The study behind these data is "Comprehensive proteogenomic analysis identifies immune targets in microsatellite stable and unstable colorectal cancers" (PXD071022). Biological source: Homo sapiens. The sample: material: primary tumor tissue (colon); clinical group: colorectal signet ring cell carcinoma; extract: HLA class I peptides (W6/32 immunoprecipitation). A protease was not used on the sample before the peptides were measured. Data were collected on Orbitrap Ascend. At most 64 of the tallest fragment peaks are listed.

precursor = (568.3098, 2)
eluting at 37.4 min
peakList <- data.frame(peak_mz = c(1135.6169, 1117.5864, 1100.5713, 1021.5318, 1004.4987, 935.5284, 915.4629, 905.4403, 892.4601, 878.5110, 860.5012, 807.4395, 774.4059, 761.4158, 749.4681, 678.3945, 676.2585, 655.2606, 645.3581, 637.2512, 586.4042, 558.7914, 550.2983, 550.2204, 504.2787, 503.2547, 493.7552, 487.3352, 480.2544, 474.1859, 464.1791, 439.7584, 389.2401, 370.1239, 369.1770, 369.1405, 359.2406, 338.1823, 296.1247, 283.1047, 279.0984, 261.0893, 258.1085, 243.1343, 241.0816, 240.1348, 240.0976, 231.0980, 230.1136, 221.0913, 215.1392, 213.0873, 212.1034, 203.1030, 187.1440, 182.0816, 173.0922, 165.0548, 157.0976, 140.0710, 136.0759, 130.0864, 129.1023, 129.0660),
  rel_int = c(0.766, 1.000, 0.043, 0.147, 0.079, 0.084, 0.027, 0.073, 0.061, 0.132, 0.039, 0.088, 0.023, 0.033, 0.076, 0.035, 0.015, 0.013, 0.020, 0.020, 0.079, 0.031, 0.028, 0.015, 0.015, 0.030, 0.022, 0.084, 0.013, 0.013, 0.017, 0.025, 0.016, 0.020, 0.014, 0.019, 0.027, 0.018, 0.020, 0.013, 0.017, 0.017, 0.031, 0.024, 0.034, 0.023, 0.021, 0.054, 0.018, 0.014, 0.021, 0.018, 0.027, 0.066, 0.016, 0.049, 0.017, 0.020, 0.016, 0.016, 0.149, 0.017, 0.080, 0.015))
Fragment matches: 359.2406 [y3], 487.3352 [y4], 586.4042 [y5], 749.4681 [y6], 878.5110 [y7], 439.7584 [y7(2+)], 504.2787 [y8(2+)], 258.1085 [b2], 550.2204 [b4], 860.5012 [y7-H2O], 240.0976 [b2-H2O], 241.0816 [b2-NH3], 369.1405 [b3-H2O], 370.1239 [b3-NH3], 915.4629 [b7-H2O], 493.7552 [b8-H2O(2+)], 230.1136 [a2], 1135.6169 [parent], 136.0759 [imm Y]
First choice: QEEYVKRAL (0.99)
Modifications: none
Molecular formula: C50H82N14O16
Error: +1.5 ppm
Bonds covered: 6 of 8
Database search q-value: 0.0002
From protein: Fructose-bisphosphate aldolase A (ALDOA, P04075)
Protein positions: 325-333